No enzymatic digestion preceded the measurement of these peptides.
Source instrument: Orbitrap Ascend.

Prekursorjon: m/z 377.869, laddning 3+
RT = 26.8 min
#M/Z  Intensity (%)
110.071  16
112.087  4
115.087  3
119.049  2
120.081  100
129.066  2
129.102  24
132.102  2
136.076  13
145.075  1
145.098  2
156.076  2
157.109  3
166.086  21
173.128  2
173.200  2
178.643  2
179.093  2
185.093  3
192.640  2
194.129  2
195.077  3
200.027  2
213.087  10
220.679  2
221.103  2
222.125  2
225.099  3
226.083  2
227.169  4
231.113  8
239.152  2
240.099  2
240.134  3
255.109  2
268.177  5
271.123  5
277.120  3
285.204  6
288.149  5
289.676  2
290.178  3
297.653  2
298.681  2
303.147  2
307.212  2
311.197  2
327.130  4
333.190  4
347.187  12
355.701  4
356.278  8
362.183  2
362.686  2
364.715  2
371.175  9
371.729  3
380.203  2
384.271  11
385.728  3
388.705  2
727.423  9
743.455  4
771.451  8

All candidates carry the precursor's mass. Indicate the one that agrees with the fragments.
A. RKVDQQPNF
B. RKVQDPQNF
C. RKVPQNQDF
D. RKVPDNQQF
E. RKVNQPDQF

Candidate D: RKVPDNQQF.

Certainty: high, 99%
Fragment matches: 166.086 y1, 285.204 b2, 384.271 b3, 192.640 b3 2+, 298.681 b5 2+, 355.701 b6 2+, 277.120 y2-NH3, 268.177 b2-NH3, 289.676 b5-H2O 2+, 347.187 b6-NH3 2+, 356.278 a3, 185.093 internal PD-CO, 213.087 internal PD, 327.130 internal PDN, 112.087 R-NH3 immonium, 120.081 F immonium